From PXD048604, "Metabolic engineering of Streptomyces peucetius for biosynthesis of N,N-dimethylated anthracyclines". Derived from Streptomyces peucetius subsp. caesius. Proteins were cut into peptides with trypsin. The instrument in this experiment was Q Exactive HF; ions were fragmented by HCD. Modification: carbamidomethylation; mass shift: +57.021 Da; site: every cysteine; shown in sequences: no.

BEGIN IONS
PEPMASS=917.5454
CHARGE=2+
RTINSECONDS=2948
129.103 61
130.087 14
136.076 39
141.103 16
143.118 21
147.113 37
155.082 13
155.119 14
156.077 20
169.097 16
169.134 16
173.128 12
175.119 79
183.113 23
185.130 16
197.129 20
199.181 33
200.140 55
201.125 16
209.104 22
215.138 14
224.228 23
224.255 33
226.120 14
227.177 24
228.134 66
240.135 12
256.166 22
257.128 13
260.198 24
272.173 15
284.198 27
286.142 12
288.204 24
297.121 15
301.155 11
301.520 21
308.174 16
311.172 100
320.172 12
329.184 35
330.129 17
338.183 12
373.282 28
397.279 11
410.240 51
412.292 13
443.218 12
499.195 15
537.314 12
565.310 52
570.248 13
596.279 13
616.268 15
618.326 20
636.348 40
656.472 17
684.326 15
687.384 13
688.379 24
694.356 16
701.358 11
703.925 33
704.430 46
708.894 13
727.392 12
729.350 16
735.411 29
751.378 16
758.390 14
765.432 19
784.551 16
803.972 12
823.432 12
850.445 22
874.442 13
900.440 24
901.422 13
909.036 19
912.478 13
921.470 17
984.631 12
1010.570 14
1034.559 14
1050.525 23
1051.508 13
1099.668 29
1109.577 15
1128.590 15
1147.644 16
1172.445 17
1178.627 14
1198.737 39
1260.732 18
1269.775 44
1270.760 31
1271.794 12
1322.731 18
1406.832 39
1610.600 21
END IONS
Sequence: NLTVHAVDAEKGLLLIK 0.99
Mods: none; Chemical formula: C83H144N22O24; Calculated mass: 1833.0724 Da; Mass error: +2.1 ppm; Share of listed intensity explained: 49%; Protein: Large ribosomal subunit protein uL3 (rplC, A0ABY6IA71); Species: Streptomyces peucetius; Precursor neutral mass: 1833.076 Da; Residues the ladder does not order: N1-L2
Assignments:
mz,ion
311.172,b3-H2O
228.134,b2
129.103,y1-H2O
200.140,a2
565.310,b5
410.240,b4-H2O
704.430,y13(2+) isotope
1269.775,y12
636.348,b6
1406.832,y13
1198.737,y11
147.113,y1
329.184,b3
703.925,y13(2+)
735.411,b7
1099.668,y10
373.282,y3
284.198,internal GLL
260.198,y2
1050.525,b10
850.445,b8
618.326,b12(2+)
909.036,precursor-NH3(2+)
921.470,b9
656.472,y6
784.551,y7
308.174,internal VHA
1178.627,b11
130.087,y1-NH3
412.292,internal KGLL
320.172,internal TVH-H2O
338.183,internal TVH
537.314,a5
803.972,y15(2+)
984.631,y9
286.142,internal AVD
397.279,internal GLLL